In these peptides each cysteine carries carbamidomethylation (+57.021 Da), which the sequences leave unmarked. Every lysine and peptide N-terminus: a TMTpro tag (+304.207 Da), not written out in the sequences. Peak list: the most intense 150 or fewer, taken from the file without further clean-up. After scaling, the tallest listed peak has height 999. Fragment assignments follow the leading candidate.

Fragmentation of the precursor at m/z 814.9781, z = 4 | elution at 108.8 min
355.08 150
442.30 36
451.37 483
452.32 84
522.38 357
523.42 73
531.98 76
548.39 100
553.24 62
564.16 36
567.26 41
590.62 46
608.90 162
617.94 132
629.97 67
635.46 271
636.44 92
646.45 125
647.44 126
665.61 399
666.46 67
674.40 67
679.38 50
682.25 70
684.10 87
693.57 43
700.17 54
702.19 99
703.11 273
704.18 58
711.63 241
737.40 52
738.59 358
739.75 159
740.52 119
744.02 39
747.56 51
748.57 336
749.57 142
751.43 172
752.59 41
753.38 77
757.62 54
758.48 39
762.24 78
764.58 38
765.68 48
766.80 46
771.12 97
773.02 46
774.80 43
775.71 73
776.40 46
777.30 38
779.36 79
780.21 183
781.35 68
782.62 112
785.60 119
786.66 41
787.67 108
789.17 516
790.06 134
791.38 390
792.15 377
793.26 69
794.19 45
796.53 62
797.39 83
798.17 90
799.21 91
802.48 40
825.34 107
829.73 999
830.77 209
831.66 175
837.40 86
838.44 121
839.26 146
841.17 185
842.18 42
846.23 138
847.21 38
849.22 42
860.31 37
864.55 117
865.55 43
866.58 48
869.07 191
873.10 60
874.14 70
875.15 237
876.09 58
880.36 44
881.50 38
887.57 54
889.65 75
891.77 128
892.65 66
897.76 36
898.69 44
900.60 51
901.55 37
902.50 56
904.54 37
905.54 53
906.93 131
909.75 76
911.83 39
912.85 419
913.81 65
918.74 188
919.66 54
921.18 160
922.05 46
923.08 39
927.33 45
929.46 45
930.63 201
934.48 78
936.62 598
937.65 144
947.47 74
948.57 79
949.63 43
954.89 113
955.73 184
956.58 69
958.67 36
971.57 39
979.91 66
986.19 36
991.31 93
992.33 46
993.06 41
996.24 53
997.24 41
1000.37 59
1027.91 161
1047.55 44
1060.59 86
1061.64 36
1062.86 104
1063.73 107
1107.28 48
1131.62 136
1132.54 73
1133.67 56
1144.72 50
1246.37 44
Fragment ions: 451.37 (y1); 522.38 (y2); 635.46 (y3); 748.57 (y4); 711.63 (y10++); 791.38 (y11++); 841.17 (y12++); 891.77 (y13++); 955.73 (y15++); 738.59 (b12++); 789.17 (b13++); 838.44 (b14++); 780.21 (b13-H2O++); 991.31 (b16-H2O++); 829.73 (b14-H2O++ or y5-H2O); 452.32 (y1 isotope); 523.42 (y2 isotope); 636.44 (y3 isotope); 749.57 (y4 isotope)
Best candidate: ITYPLGLATLGATVCYPVQSVIIAK (confidence 0.99)
Modifications: only the fixed ones
Formula: C139[13C]14H252N30[15N]4O40S
Backbone bonds with an ion: 9 of 24
From protein: MICOS complex subunit MIC27 (APOOL, Q6UXV4)
Position in protein: 138-162
Protein's organism: Homo sapiens
Observed mass: 3255.883 Da
Residues the ladder does not order: I1-L10, G11-A12, Y16-V21

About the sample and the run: This one is from Homo sapiens. The sample: material: retina (macular punch inferior to fovea); mixed in multiplex: post-mortem interval 12 h and 18 h, 7 donors; fraction: high pH fraction 40% acetonitrile. The digest was prepared with trypsin. The measurements used Orbitrap Eclipse as the mass spectrometer and CID for fragmentation. Fragment masses are of low resolution, good to about 0.5 m/z.